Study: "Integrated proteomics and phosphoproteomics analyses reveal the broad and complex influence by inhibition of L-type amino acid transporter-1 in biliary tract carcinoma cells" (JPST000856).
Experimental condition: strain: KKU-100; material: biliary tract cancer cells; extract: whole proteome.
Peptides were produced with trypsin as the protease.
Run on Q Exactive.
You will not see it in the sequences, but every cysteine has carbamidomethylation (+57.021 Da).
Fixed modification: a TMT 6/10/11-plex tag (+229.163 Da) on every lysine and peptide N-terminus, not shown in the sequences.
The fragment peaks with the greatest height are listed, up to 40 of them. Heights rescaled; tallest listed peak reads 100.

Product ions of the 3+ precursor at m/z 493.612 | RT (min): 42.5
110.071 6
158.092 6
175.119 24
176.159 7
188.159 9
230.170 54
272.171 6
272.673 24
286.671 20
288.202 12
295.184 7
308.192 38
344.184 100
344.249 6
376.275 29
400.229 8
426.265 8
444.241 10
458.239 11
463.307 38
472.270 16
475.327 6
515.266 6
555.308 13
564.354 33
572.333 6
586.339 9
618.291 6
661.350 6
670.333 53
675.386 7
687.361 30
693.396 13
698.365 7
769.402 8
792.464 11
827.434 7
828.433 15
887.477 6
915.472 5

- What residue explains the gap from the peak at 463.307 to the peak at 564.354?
  Difference 101.047, in line with threonine (T) (residue mass 101.048).

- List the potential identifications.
  1) RGEDVETSK | almost certain

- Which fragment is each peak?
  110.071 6 unassigned
158.092 6 unassigned
175.119 24 unassigned
176.159 7 unassigned
188.159 9 unassigned
230.170 54 tag ion
272.171 6 unassigned
272.673 24 unassigned
286.671 20 b3 2+
288.202 12 unassigned
295.184 7 unassigned
308.192 38 unassigned
344.184 100 b4 2+
344.249 6 unassigned
376.275 29 y1
400.229 8 unassigned
426.265 8 b2-NH3
444.241 10 unassigned
458.239 11 b6 2+
463.307 38 y2
472.270 16 unassigned
475.327 6 unassigned
515.266 6 unassigned
555.308 13 b3-NH3
564.354 33 y3
572.333 6 b3
586.339 9 unassigned
618.291 6 unassigned
661.350 6 unassigned
670.333 53 b4-NH3
675.386 7 y4-H2O
687.361 30 b4
693.396 13 y4
698.365 7 unassigned
769.402 8 b5-NH3
792.464 11 y5
827.434 7 unassigned
828.433 15 unassigned
887.477 6 a6
915.472 5 b6